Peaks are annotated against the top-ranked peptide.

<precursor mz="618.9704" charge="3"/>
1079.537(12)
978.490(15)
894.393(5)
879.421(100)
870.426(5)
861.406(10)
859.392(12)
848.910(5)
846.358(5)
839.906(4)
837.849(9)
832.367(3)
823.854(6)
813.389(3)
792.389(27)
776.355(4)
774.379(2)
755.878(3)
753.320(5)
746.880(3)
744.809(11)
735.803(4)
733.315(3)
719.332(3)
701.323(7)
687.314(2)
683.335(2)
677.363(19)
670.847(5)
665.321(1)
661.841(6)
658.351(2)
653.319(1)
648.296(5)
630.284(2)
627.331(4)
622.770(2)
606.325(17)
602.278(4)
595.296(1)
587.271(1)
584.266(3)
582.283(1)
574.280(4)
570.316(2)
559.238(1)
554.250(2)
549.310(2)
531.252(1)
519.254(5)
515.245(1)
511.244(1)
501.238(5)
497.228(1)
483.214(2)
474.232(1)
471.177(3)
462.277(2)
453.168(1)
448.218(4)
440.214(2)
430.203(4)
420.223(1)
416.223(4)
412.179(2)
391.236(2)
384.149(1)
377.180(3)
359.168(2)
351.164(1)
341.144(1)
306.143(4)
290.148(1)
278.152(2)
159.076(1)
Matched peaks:
278.152,y2
391.236,y3
462.277,y4
549.310,y5
606.325,y6
677.363,y7
792.389,y8
879.421,y9
440.214,y9++
978.490,y10
1079.537,y11
848.910,y17++
159.076,b2
306.143,b3
377.180,b4
448.218,b5
519.254,b6
648.296,b7
776.355,b8
774.379,y8-H2O
861.406,y9-H2O
595.296,y12-H2O++
839.906,y17-H2O++
359.168,b4-H2O
430.203,b5-H2O
630.284,b7-H2O
859.392,b9-H2O
420.223,a5
290.148,internal AFA
Peptide: SAFAAAEQTVSN(+0.98)AGSAIMK 99%
Modifications: deamidation on N12
Formula: C78H127N21O29S
Mass error: +3.5 ppm
Explained intensity: 65%
Cleavages seen: 16 of 18
Measured neutral mass: 1853.889 Da
Stretches of unproven order: S1-A2, M18-K19

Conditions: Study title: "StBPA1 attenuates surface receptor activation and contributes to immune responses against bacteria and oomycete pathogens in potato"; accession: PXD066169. The sample was obtained from Solanum tuberosum. Digestion enzyme: trypsin. The mass spectrometer was Q Exactive.